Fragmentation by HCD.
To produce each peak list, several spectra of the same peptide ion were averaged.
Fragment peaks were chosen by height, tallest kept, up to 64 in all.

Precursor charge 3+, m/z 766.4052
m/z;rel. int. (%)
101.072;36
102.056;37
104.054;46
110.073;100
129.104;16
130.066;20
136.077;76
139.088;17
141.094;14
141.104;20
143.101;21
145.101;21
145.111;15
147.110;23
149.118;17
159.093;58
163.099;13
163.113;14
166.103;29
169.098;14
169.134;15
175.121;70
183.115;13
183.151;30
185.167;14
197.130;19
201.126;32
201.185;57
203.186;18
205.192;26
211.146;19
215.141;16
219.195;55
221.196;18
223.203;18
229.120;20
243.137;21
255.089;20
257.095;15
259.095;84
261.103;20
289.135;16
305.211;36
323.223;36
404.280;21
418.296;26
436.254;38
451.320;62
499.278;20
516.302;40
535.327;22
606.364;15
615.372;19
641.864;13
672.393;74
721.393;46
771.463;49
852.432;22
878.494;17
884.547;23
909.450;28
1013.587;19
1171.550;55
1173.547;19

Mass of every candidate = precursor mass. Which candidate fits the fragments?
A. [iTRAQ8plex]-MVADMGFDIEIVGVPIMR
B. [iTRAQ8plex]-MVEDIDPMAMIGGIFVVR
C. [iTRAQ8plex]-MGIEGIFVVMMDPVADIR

A. How many b and y ions match? 14 for A, 3 for B and 3 for C.

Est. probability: 99%
Marked peaks:
y1+: 175.121
y4+: 516.302
y5+: 615.372
y6+: 672.393
y7+: 771.463
y8+: 884.547
y9+: 1013.587
b1+: 436.254
b2+: 535.327
b3+: 606.364
b4+: 721.393
b5+: 852.432
b6+: 909.450
b8+: 1171.550
y2-NH3+: 289.135
y4-NH3+: 499.278
imm E: 102.056
imm M: 104.054
whole tag: 305.211